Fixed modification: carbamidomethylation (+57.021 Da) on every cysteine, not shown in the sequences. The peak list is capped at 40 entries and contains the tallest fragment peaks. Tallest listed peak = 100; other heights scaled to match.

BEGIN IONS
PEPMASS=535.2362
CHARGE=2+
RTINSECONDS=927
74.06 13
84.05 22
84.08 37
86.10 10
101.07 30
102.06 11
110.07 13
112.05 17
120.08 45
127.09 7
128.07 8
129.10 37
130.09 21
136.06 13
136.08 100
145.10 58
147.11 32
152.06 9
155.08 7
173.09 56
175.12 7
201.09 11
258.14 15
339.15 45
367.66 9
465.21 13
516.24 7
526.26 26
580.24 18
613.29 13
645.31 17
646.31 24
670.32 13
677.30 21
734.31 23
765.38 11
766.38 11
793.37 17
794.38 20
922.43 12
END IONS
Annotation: 147.11 = y_1+, 465.21 = y_4+, 580.24 = y_5+, 677.30 = y_6+, 339.15 = y_6++, 734.31 = y_7+, 367.66 = y_7++, 173.09 = b_2+, 129.10 = y_1-H2O+, 130.09 = y_1-NH3+, 516.24 = y_5-CH4SO+, 613.29 = y_6-CH4SO+, 670.32 = y_7-CH4SO+, 155.08 = b_2-H2O+, 74.06 = a_1+, 145.10 = a_2+, 84.08 = K-NH3 immonium, 136.08 = Y immonium
Putative peptide: TAYGPN(deam)GM(ox)NK
ID confidence: 98%
Modified residues: deamidation on N6 and oxidation on M8
Cleavages seen: 6 of 9
Neutral mass: 1068.458 Da
Order not shown by the fragments: T1-A2, G7-N9

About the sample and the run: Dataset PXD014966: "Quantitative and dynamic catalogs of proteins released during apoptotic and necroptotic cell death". Sample origin: Homo sapiens. Experimental condition: time: 3 h; method: label-free. The digesting enzyme was trypsin. Fragmentation was carried out by HCD.